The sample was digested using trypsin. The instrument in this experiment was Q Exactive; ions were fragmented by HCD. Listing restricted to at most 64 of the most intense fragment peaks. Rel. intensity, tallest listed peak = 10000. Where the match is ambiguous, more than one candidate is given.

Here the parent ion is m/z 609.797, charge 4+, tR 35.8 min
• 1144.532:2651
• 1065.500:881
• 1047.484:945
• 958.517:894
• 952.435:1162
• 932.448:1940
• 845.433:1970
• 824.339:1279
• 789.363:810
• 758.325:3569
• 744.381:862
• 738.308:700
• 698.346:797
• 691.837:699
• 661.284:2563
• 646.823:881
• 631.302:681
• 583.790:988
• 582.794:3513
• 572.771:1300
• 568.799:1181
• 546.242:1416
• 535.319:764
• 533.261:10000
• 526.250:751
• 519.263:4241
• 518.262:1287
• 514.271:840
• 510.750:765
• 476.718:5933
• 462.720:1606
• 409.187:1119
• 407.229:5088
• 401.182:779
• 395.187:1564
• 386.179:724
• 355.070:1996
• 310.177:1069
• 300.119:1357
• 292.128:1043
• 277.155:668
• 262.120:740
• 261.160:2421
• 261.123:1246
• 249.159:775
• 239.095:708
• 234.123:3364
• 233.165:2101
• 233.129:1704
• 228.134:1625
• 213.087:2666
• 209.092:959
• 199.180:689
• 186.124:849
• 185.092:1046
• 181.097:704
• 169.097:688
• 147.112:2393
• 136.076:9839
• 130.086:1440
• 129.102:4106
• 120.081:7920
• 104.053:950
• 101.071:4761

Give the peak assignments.
147.11: y1; 310.18: y2; 407.23: y3; 698.35: y5; 932.45: y7; 1047.48: y8; 1144.53: y9; 572.77: y9^2; 186.12: b2; 514.27: b5; 789.36: b8; 395.19: b8^2; 952.44: b9; 476.72: b9^2; 1065.50: b10; 533.26: b10^2; 582.79: b11^2; 646.82: b12^2; 129.10: y1-H2O; 130.09: y1-NH3; 518.26: y4-NH3; 169.10: b2-NH3; 386.18: b8-H2O^2; 185.09: int. PD-CO; 213.09: int. PD; 228.13: int. VQ; 233.13: int. PY-CO; 249.16: int. YL-CO; 261.12: int. PY; 277.16: int. YL; 292.13: int. YQ; 300.12: int. PDS; 738.31: int. PDSFYQ; 101.07: imm(Q); 104.05: imm(M); 120.08: imm(F); 136.08: imm(Y)

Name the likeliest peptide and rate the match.
KGGRDSGMYLVQPDSFYQPYK (very strong, 99%)

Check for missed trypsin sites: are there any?
Count: 2. Location: after K1 and R4.